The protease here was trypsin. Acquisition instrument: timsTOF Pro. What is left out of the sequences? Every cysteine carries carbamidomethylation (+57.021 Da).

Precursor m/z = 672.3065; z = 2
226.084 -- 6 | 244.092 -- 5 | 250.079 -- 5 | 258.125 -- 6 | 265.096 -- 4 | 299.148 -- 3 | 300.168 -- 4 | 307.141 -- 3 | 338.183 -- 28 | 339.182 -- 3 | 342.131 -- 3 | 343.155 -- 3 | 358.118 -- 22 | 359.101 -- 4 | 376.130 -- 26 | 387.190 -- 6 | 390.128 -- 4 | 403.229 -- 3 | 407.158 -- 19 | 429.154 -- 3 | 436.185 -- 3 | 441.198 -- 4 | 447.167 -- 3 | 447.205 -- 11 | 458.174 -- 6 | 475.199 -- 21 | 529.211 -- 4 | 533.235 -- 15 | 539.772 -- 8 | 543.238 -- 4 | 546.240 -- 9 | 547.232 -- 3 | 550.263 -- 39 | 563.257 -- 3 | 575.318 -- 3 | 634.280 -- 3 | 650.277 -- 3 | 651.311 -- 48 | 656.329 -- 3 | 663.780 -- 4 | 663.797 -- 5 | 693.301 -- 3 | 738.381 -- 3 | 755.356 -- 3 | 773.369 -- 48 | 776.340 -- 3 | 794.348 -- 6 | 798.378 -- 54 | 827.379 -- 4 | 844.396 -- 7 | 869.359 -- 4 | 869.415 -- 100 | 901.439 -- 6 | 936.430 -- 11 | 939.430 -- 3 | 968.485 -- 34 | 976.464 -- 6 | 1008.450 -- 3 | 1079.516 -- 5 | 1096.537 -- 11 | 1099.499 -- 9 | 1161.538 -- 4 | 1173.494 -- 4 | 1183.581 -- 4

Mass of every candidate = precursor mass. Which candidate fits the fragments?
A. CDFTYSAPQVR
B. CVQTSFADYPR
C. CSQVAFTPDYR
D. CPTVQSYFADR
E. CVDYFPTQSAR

Candidate C.

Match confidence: 99%
Fragment assignments: y2 = 338.183, b3-H2O = 358.118, b3-NH3 = 359.101, b3 = 376.130, y3-NH3 = 436.185, a4 = 447.205, b4-NH3 = 458.174, b4 = 475.199, b5-NH3 = 529.211, y4-NH3 = 533.235, y9-H2O++ = 539.772, b5 = 546.240, y4 = 550.263, y5-NH3 = 634.280, y5 = 651.311, precursor-NH3++ = 663.797, b6 = 693.301, b7-H2O = 776.340, b7 = 794.348, y6 = 798.378, y7 = 869.415, y8 = 968.485, y9-NH3 = 1079.516, y9 = 1096.537, y10 = 1183.581